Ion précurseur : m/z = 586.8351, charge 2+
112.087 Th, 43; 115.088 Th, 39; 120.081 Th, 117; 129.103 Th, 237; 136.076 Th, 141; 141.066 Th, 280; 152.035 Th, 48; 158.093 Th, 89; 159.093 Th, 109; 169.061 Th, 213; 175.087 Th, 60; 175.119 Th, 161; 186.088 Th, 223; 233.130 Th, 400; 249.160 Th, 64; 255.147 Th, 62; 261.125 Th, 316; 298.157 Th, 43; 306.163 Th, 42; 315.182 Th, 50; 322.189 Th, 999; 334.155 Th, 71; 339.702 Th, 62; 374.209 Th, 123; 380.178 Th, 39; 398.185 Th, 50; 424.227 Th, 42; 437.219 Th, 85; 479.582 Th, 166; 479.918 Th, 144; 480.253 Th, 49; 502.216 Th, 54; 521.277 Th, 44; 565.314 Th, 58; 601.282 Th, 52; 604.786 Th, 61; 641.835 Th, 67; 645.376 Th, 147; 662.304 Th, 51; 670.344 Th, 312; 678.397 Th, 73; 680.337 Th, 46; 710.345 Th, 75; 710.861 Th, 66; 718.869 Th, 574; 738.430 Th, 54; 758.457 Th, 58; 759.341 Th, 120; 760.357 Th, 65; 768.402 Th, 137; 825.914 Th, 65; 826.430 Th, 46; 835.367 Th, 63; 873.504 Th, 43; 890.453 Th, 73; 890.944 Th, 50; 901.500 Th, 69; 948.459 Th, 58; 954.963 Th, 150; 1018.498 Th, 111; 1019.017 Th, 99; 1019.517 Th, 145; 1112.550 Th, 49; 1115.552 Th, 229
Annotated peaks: y1 +R 175.119; y5 645.376; y6 +L 758.457; b6 738.430; b7 +Y 901.500; y1-NH3 158.093; y2-NH3 255.147; b3-NH3 398.185; a7 873.504; imm R-NH3 112.087; imm F 120.081; imm Y 136.076
Peptide: (pyro)-QFRLPIYPR
ID confidence: 90%
Modified residues: cyclisation to pyroglutamate on the N-terminus
Molecular formula: C57H85N15O12
Calculated mass: 1171.6502 Da
Explained intensity: 13%
Bonds covered: 5 of 8
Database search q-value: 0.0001
From protein: Glycolate oxidase (SAMN02745219_02946, A0A1M6KQQ4)
Location: 63-71
Residues whose order the peaks leave open: Q1-R3, P5-I6

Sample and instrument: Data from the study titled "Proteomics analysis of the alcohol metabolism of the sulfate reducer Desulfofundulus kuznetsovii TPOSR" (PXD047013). Species: Desulfofundulus sp. TPOSR. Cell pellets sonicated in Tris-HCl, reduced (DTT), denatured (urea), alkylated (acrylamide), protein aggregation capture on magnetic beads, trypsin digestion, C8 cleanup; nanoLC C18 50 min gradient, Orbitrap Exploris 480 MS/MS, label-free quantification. Sample conditions: strain: TPOSR (DSM 110707); genome: GCF_011393055.1; material: cells; treatment: lactate (20 mM) as electron donor; time: mid-exponential phase. Peptides were produced with trypsin as the protease. Peptides were fragmented with HCD and the spectra were recorded on Orbitrap Exploris 480.